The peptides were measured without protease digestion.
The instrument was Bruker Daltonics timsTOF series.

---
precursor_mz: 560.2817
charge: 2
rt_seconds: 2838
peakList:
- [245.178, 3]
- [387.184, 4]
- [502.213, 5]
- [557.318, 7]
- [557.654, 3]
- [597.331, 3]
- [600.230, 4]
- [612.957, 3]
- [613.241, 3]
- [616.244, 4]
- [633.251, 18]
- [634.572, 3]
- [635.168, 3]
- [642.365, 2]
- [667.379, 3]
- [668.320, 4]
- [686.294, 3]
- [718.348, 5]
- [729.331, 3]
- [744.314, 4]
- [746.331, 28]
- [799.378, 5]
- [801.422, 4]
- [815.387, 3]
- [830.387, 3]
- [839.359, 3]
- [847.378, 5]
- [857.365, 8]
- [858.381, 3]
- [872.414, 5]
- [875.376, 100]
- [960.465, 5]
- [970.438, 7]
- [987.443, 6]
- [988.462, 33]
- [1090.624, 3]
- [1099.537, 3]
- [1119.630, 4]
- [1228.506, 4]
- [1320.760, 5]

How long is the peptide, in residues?
Residue count: 9.

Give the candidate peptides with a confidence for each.
KEEDMLELL
How sure: 99%

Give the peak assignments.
[(387.184, "b3+"), (502.213, "b4+"), (633.251, "b5+"), (718.348, "a6+"), (746.331, "b6+"), (847.378, "a7+"), (857.365, "b7-H2O+"), (858.381, "b7-H2O+ isotope"), (875.376, "b7+"), (960.465, "a8+"), (970.438, "b8-H2O+"), (988.462, "b8+")]